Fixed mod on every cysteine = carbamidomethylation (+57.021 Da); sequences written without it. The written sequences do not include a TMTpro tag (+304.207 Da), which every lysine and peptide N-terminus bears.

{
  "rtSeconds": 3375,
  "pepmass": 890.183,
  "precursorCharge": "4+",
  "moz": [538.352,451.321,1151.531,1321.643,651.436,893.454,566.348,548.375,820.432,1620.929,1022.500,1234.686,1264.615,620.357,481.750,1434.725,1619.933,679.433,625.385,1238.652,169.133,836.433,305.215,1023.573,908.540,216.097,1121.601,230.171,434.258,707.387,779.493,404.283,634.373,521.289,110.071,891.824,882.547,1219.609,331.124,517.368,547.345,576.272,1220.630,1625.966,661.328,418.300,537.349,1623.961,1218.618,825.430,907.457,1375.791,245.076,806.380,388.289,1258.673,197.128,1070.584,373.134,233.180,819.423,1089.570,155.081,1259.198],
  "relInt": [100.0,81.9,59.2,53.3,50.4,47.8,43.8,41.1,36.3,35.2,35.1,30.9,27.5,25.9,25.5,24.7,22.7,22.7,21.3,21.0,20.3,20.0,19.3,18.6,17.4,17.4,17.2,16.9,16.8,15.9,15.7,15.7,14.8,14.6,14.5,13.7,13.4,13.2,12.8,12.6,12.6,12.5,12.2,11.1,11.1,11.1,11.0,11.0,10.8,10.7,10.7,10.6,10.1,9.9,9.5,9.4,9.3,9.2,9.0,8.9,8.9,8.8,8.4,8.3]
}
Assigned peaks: y1 +K (451.321), y2 +D (566.348), y3 +I (679.433), y5 +TQ (908.540), b2 +SE (521.289), b3 +V (620.357), b4 +S (707.387), b5 +E (836.433), b6 +G (893.454), b8 +PV (1089.570), b9 +E (1218.618), cleaved tag (305.215)
Match: SEVSEGPVEPSNWDQNVQSM(ox)ETQIDK
Posterior probability: 90%
Chemical formula: C138[13C]14H239N35[15N]4O56S
Calculated monoisotopic mass: 3556.7125 Da
Intensity explained: 24%
Cleavages seen: 11 of 25
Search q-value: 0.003
Measured neutral mass: 3556.703 Da
Residues the ladder does not order: S1-E2, P7-V8, P10-E21, T22-Q23

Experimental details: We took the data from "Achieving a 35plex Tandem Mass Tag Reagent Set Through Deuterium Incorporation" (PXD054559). The sample comes from Homo sapiens. Experimental condition: material: cells. The proteins underwent trypsin digestion. Peptides were fragmented with HCD.